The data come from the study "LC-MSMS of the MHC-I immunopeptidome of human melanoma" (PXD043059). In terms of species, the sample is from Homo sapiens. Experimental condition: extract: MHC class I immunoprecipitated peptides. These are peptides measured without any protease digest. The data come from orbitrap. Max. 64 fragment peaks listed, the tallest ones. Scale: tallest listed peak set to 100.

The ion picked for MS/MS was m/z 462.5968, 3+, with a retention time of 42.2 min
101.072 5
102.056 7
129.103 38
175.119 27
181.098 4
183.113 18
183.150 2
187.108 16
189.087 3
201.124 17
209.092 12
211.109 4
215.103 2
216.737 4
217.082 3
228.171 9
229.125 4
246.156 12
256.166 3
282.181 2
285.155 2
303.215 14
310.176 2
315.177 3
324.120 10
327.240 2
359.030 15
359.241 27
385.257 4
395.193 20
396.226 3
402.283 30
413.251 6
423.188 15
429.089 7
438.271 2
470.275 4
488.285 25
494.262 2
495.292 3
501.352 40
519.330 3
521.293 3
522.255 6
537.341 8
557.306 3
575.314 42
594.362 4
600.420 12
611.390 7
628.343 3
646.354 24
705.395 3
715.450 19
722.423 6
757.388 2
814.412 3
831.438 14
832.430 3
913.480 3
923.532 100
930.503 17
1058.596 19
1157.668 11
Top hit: EVVKVGQASEIAR
Chance of being right: 99%
Modifications: none; Monoisotopic mass: 1384.7674 Da; Mass error: +0.8 ppm; Cleavages seen: 10 of 12; Residues the ladder does not order: E1-V2, G6-Q7
Ions assigned: 175.119 y1, 246.156 y2, 359.241 y3, 488.285 y4, 575.314 y5, 646.354 y6, 831.438 y8, 930.503 y9, 1058.596 y10, 1157.668 y11, 470.275 y4-H2O, 557.306 y5-H2O, 628.343 y6-H2O, 757.388 y7-NH3, 814.412 y8-NH3, 913.480 y9-NH3, 521.293 y10-NH3^2, 211.109 b2-H2O, 310.176 b3-H2O, 438.271 b4-H2O, 537.341 b5-H2O, 594.362 b6-H2O, 722.423 b7-H2O, 102.056 a1, 201.124 a2, 285.155 VGQ internal, 327.240 VVK internal, 413.251 KVGQ internal, 101.072 imm Q